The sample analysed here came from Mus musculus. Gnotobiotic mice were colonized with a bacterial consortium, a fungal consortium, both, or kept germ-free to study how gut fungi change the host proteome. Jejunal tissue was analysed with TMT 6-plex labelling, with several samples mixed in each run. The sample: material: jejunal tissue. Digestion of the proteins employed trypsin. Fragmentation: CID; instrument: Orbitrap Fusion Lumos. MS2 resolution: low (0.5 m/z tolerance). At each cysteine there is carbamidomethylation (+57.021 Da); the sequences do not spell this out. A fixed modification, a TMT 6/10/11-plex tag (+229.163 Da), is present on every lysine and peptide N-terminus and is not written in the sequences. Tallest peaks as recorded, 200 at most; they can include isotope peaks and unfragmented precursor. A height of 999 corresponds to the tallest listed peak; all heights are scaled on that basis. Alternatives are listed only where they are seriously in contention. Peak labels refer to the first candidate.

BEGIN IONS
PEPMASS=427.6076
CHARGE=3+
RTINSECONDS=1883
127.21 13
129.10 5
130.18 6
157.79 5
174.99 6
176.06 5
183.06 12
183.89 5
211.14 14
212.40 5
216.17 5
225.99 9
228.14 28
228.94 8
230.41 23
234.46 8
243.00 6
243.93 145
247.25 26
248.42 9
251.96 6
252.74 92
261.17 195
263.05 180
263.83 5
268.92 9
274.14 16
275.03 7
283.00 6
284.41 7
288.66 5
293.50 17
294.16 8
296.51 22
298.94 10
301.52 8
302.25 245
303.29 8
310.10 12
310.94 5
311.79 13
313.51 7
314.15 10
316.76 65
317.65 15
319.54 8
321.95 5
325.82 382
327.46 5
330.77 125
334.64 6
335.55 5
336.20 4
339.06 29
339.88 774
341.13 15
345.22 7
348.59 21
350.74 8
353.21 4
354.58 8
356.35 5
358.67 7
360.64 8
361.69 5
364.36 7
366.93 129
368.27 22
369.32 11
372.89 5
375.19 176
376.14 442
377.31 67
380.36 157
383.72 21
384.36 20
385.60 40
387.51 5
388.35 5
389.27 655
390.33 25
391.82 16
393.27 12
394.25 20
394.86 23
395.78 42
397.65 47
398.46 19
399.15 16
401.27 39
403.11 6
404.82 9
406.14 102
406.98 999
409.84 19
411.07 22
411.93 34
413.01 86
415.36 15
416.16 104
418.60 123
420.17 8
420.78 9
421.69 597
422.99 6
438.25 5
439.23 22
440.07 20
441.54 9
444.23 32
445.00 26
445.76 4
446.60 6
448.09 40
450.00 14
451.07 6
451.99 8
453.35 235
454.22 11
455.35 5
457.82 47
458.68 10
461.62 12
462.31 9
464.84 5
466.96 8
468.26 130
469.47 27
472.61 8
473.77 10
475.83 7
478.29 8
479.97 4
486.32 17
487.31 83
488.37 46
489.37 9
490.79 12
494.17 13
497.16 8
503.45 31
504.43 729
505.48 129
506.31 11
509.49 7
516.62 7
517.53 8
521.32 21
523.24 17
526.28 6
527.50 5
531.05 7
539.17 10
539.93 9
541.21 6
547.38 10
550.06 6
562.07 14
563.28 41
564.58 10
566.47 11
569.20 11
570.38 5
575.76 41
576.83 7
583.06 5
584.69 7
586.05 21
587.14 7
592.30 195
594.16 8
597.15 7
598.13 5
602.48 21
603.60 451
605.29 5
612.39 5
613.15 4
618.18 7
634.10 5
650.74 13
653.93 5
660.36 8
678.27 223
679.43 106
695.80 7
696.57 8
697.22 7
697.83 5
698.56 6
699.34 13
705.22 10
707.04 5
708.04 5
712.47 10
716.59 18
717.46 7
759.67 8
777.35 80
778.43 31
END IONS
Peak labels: 252.74: y2++, 302.25: y3++, 330.77: b4-H2O++, 339.88: b4++, 376.14: y1, 377.31: y1 iso1, 380.36: b5-H2O++, 389.27: b5++, 406.98: y5++, 421.69: parent-H2O+++, 453.35: b6++, 457.82: y6++, 468.26: b2, 487.31: y2-NH3, 504.43: y2, 505.48: y2 iso1, 603.60: y3, 678.27: b4, 679.43: b4 iso1, 777.35: b5, 778.43: b5 iso1
Suggested sequence: HTPIVQK
Assignment confidence: 99%
Calculated monoisotopic mass: 1279.8018 Da
Precursor mass error: -0.6 ppm
Explained intensity: 62%
Bond coverage: 5 of 6
Termini: one end was not made by the enzyme